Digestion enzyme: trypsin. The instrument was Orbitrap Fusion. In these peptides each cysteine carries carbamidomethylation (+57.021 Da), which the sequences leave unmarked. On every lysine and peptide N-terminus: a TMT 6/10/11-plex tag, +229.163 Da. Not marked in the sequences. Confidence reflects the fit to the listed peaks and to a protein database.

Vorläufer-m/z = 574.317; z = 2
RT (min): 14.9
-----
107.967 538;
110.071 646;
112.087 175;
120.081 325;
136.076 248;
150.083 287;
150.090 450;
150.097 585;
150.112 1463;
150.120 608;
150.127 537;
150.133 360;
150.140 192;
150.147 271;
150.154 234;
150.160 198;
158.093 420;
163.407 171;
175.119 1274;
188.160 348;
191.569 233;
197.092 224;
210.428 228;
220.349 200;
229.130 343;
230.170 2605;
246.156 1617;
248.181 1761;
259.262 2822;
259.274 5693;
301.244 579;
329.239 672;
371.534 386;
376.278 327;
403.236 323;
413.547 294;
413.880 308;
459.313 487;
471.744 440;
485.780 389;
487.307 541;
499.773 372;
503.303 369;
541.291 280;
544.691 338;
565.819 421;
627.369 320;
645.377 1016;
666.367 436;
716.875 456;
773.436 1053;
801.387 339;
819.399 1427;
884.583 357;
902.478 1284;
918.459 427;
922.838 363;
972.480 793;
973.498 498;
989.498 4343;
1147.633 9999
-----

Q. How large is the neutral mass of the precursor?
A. 1146.619 Da [(m/z − 1.00728) × 2].

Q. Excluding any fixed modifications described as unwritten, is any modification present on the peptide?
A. No reportable modification.

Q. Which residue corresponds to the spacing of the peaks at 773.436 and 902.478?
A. Gap: 129.042 | Match: glutamate (E) | Residue mass: 129.043

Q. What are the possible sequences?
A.
- VSASAQEAR (99%)

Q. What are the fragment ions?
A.
  112.087 Imm-R-NH3
  158.093 y1-NH3
  175.119 y1
  229.130 y2-NH3
  230.170 intact tag
  246.156 y2
  301.244 a1
  329.239 b1
  459.313 a3
  487.307 b3
  627.369 b5-H2O
  645.377 b5
  773.436 b6
  801.387 y8-H2O
  819.399 y8
  902.478 b7
  1147.633 precursor

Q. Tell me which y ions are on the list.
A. y1, y2 and y8.

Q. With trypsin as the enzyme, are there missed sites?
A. None present.

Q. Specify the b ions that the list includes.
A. b1, b3, b5, b6 and b7.